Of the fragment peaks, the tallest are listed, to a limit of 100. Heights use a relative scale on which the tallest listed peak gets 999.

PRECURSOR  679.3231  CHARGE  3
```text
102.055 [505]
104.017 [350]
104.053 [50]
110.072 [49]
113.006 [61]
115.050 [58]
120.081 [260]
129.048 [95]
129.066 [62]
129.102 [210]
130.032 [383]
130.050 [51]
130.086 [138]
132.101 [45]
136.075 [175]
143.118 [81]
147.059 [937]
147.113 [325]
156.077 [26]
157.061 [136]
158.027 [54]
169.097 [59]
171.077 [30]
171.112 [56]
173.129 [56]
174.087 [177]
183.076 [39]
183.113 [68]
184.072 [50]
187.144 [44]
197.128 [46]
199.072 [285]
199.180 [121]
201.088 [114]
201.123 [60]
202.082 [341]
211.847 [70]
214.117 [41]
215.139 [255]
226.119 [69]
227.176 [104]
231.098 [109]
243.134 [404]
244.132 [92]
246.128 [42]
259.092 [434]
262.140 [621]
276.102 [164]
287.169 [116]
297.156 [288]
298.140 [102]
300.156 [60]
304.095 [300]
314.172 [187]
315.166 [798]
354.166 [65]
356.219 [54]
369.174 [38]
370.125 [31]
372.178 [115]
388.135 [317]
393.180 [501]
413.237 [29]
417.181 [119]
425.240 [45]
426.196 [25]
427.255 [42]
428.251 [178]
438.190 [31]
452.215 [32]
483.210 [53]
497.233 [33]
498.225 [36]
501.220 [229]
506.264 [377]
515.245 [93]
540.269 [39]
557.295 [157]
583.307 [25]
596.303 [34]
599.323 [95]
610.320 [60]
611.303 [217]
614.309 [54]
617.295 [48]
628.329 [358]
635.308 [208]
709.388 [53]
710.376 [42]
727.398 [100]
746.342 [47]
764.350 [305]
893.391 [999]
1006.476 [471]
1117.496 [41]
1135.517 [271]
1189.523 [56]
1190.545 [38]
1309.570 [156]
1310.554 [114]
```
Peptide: no reliable match
Measured neutral mass: 2034.947 Da

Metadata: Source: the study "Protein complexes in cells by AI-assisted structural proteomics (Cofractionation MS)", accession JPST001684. Sample organism: Bacillus subtilis subsp. subtilis str. 168. Experimental condition: strain: 168. The digest was prepared with trypsin. Which instrument? Q Exactive.